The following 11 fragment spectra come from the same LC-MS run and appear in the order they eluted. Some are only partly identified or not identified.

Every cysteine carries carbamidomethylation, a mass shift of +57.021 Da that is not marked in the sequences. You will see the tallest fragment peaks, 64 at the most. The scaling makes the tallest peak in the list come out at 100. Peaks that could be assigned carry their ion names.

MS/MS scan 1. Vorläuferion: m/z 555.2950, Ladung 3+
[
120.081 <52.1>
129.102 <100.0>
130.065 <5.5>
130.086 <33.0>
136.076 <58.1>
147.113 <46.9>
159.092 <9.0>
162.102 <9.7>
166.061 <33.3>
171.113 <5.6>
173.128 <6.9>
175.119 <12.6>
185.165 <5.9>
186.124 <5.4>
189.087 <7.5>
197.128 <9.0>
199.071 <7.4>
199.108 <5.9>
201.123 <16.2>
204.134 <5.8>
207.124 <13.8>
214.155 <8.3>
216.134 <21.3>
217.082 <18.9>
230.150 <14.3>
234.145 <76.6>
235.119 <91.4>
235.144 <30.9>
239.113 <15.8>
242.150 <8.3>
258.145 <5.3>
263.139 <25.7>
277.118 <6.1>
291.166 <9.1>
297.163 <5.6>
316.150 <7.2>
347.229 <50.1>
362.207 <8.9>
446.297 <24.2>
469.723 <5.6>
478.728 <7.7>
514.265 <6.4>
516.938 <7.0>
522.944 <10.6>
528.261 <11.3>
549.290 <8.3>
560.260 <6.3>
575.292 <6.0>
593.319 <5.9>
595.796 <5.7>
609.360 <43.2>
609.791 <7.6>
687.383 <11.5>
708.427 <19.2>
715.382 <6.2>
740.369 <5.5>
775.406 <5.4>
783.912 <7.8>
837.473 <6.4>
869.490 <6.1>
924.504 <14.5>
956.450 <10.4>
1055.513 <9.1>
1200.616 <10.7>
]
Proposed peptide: not identified

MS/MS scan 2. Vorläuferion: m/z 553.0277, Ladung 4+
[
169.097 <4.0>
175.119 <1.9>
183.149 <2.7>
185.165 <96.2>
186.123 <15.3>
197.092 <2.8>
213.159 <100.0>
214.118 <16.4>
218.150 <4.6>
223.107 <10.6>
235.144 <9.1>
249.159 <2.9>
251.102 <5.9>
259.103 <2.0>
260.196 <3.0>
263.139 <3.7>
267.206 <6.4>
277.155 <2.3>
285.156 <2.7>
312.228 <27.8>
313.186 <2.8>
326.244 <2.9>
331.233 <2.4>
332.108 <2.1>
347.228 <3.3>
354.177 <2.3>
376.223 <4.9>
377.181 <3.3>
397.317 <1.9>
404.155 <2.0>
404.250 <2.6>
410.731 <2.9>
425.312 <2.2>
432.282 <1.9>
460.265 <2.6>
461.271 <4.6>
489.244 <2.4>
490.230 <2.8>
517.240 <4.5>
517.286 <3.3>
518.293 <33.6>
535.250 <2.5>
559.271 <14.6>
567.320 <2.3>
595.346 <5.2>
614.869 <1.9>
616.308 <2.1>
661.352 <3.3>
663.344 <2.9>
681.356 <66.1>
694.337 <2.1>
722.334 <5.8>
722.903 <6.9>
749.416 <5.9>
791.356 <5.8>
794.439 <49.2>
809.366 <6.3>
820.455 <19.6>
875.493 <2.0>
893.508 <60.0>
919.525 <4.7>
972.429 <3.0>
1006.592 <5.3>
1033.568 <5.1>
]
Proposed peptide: no peptide assigned
A peptide near this m/z would explain some peaks: VLVIYGGGSIK, charge 2, m/z 553.33; its peaks: b2 213.159, y2 260.196, b3 312.228, y3 347.228, y4 404.250, b4 425.312, y5 461.271, y6 518.293, y7 681.356, y8 794.439, y9 893.508, y10 1006.592

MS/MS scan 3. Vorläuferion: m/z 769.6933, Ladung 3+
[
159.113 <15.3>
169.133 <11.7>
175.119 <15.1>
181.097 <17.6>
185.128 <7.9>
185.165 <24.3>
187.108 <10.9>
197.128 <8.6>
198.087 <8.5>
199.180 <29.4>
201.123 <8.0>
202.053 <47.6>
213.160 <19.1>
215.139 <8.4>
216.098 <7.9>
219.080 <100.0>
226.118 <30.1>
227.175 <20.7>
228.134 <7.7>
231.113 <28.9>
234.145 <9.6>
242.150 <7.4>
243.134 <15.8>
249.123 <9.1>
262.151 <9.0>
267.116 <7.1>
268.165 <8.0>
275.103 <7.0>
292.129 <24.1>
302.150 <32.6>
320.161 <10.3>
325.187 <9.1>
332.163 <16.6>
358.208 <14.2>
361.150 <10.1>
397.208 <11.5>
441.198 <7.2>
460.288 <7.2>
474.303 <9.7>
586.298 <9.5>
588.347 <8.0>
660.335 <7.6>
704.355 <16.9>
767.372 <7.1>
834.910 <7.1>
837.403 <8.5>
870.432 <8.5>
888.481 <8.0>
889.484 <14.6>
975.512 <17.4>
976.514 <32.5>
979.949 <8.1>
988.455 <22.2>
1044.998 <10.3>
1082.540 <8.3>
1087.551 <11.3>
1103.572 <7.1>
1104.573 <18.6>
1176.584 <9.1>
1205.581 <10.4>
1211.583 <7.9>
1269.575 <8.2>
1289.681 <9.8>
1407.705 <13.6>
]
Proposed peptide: unidentified

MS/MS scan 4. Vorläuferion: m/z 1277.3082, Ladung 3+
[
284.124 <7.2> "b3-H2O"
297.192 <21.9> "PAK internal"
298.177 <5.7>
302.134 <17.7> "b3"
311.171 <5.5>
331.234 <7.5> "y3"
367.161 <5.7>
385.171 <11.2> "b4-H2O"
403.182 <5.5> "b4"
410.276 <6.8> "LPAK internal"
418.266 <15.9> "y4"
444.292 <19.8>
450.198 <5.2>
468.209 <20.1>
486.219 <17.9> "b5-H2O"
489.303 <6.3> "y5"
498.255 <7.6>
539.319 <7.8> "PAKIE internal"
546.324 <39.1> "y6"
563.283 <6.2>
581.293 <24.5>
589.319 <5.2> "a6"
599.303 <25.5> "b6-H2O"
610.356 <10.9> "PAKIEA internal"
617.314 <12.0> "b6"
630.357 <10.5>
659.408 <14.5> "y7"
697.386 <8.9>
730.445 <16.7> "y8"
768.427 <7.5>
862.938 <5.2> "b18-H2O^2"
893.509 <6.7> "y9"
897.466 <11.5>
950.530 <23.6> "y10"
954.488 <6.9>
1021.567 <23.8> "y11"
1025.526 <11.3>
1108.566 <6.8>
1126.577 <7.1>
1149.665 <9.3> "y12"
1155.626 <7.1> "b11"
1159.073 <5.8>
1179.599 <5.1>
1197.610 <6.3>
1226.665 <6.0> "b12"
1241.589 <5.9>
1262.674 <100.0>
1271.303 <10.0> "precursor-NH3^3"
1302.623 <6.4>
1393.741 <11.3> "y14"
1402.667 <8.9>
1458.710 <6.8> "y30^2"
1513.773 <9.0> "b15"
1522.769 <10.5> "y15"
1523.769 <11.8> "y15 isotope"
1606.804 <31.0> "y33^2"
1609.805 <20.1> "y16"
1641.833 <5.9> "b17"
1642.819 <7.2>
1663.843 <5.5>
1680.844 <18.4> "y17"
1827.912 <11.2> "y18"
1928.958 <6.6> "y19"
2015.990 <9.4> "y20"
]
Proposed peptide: TEATTLPAKIEASAEGATASTFASEDEKAGYAIGASLAK isolated at M+1 (fairly confident)
Mods: none | Chemical formula: C165H266N42O62 | Matched intensity: 61% | Bonds covered: 25 of 38

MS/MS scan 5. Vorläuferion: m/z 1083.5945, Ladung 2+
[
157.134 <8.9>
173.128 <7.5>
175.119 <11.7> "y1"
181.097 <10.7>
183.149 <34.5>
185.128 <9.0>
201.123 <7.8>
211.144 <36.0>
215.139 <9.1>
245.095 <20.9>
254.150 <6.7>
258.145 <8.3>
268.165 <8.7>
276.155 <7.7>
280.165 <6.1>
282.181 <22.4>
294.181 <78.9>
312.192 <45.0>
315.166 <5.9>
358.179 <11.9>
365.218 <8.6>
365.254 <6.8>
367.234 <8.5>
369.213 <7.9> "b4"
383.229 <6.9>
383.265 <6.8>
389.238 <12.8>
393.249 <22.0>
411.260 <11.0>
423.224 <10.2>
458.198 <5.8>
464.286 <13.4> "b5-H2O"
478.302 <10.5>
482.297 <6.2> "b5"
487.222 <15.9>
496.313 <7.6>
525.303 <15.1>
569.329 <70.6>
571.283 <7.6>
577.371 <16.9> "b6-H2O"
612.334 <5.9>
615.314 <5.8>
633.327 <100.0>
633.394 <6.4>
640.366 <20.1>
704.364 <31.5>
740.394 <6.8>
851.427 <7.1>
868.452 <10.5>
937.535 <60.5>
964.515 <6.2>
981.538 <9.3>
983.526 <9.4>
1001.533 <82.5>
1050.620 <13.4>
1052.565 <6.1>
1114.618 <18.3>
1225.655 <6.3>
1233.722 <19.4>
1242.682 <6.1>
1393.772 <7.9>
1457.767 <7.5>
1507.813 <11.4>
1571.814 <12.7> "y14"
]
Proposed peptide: GTPLLLGDIADINLGPQM(ox)RR (tentative)

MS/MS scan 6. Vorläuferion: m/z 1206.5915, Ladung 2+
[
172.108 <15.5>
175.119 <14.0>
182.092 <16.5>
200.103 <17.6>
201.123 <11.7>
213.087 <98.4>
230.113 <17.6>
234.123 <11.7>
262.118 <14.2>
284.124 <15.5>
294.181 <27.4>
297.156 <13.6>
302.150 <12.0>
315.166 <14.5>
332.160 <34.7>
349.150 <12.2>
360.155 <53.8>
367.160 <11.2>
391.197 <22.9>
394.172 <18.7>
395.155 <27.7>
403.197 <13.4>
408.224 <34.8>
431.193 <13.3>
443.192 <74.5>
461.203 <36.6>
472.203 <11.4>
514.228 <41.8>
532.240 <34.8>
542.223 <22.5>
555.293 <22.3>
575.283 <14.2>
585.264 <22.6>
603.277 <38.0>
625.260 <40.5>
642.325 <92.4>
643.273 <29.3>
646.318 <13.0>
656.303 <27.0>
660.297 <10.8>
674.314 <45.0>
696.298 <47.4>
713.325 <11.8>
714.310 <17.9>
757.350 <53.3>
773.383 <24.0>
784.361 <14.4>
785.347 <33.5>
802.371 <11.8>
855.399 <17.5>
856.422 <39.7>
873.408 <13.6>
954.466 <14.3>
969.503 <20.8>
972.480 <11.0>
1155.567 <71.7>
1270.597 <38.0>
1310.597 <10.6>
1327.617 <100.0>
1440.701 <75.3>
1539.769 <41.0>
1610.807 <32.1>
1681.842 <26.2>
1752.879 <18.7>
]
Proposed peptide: unidentified

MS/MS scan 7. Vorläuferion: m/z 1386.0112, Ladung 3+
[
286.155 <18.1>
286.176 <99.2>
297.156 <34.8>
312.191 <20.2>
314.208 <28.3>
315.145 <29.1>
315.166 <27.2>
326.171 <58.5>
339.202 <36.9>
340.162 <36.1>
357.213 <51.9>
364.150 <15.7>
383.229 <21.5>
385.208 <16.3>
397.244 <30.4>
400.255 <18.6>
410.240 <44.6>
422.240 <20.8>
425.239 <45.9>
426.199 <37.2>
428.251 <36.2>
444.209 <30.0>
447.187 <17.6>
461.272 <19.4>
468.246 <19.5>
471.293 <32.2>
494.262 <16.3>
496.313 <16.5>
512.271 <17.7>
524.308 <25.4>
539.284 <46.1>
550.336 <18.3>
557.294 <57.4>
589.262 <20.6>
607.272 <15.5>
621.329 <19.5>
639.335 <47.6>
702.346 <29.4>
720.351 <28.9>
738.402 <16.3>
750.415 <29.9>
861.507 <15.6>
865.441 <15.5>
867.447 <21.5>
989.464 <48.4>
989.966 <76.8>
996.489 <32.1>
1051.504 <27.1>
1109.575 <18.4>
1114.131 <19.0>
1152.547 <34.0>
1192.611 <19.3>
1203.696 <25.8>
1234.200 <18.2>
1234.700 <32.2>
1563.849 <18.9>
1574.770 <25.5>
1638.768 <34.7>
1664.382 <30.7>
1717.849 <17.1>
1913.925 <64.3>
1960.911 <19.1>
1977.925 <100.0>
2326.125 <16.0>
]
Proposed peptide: no peptide assigned

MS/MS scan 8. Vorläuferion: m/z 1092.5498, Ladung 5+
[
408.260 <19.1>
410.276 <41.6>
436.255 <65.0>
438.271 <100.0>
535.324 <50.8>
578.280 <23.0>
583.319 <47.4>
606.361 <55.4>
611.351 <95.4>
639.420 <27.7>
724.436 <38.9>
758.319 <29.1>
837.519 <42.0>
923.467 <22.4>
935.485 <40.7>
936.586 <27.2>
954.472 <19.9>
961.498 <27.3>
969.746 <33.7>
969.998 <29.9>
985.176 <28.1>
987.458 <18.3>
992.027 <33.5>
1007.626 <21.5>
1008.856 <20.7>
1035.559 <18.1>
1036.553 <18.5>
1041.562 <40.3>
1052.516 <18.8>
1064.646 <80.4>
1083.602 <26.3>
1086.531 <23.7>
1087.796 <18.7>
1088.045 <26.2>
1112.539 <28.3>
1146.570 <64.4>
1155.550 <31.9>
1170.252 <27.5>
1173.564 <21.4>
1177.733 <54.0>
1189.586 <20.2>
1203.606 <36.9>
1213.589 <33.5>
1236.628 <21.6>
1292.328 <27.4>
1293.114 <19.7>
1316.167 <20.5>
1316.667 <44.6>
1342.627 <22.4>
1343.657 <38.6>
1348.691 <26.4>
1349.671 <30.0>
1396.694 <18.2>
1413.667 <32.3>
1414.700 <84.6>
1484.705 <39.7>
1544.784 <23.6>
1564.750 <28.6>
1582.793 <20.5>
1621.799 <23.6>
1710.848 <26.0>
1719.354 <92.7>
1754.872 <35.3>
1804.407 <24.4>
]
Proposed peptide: unidentified

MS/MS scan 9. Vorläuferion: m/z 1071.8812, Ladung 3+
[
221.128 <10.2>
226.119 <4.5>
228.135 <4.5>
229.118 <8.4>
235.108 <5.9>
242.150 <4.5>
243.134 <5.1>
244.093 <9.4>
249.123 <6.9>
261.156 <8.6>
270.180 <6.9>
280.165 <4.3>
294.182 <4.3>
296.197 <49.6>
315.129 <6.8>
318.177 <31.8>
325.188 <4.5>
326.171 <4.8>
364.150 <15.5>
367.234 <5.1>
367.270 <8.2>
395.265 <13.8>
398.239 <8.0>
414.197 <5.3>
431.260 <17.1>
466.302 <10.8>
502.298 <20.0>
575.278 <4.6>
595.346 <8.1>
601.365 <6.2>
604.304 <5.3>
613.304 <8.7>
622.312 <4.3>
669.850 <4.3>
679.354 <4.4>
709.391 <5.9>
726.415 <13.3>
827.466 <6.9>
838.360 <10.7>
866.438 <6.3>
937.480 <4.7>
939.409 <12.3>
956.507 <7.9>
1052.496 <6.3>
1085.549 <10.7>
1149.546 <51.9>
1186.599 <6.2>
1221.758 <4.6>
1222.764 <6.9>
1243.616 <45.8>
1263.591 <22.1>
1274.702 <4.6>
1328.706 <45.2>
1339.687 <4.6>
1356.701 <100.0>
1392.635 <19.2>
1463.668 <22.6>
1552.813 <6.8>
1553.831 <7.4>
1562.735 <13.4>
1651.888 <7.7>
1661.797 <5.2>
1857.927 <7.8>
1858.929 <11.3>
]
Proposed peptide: no reliable match

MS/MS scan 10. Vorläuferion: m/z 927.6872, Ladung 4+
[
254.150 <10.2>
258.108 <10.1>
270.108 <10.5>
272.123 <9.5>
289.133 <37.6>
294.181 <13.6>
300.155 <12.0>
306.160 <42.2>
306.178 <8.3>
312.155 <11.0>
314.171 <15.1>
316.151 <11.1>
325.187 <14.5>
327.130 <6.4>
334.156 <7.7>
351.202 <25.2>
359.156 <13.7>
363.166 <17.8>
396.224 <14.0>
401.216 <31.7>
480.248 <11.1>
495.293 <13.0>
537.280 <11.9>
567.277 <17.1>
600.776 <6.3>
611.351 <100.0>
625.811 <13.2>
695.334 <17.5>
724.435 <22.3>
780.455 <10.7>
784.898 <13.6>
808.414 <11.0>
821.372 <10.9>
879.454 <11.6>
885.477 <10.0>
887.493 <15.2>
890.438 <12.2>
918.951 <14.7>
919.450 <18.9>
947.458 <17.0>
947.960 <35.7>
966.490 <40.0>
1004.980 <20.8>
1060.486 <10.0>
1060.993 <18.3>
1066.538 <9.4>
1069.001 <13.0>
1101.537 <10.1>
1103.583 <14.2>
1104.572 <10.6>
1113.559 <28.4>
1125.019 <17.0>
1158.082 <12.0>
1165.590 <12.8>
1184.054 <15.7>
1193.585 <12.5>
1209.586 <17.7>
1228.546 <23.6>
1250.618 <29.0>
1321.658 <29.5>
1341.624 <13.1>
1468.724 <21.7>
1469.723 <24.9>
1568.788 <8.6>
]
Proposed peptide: no confident match

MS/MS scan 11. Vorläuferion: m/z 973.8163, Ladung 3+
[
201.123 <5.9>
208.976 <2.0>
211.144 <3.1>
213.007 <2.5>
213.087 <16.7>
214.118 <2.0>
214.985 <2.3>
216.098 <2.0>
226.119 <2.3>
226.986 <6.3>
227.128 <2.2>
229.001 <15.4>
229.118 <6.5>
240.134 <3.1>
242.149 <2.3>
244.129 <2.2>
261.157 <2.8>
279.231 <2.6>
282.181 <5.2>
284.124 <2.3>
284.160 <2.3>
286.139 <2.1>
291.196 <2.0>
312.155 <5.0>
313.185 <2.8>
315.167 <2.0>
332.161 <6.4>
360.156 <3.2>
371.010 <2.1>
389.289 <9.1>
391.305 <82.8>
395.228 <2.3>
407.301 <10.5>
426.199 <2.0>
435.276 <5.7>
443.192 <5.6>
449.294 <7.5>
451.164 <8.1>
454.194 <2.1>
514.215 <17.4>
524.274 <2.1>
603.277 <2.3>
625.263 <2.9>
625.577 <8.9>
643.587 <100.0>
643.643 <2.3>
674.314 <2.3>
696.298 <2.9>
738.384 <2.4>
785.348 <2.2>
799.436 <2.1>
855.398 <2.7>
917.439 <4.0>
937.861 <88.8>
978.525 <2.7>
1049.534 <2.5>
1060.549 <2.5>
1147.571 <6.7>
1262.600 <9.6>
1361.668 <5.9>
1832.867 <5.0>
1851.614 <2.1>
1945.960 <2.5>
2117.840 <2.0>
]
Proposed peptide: no peptide assigned

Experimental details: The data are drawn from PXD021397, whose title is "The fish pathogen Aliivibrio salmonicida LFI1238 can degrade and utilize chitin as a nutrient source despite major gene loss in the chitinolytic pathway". Sample species: Aliivibrio salmonicida LFI1238. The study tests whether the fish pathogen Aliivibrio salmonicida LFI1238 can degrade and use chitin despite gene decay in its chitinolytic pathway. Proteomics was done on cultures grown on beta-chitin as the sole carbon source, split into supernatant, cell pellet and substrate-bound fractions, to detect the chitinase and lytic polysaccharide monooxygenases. The sample: strain: LFI1238; medium: minimal medium with 1% beta-chitin as sole carbon source; time: mid-exponential phase. Peptides were generated by digestion with trypsin. Instrument used: Q Exactive. Fragmentation used: HCD.